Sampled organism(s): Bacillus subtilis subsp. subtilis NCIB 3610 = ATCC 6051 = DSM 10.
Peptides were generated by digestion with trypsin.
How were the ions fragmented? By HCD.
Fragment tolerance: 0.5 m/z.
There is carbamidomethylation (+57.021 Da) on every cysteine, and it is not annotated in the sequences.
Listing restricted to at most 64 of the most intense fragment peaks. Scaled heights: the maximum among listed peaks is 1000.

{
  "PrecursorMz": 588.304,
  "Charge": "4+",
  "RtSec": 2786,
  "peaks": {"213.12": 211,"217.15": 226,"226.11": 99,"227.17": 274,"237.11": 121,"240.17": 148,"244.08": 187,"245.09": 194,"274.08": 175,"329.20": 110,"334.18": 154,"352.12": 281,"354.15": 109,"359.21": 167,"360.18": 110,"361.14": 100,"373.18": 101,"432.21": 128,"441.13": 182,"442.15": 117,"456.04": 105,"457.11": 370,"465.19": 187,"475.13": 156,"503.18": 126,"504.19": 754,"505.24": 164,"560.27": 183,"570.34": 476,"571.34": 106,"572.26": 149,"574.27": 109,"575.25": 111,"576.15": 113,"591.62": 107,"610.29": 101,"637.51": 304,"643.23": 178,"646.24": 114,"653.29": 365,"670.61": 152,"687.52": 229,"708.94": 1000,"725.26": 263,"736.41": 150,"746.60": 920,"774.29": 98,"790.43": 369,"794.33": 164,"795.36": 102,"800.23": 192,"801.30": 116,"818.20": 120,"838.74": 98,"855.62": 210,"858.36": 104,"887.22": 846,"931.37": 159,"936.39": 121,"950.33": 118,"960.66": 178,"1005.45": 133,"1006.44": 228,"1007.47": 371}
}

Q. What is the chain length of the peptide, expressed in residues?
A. Number of residues: 21.

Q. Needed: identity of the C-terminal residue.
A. Lysine, K.

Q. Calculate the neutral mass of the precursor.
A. Neutral mass = 4 × (m/z − 1.00728) = 2349.187 Da.

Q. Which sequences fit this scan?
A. LLDVHPQGAISFSGKFPDM(ox)FK
Reliability: 99%

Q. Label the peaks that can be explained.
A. b2 (227.17), y3 or b4 (441.13), b5-H2O (560.27), y10++ (610.29), y17+++ or b18+++ (637.51), y5 (653.29), y19+++ (708.94), y14++ (774.29), y6 (800.23), y6 isotope (801.30), y16++ (887.22), b9 (931.37)

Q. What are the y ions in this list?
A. y5, y6, y10, y14, y16 and y19.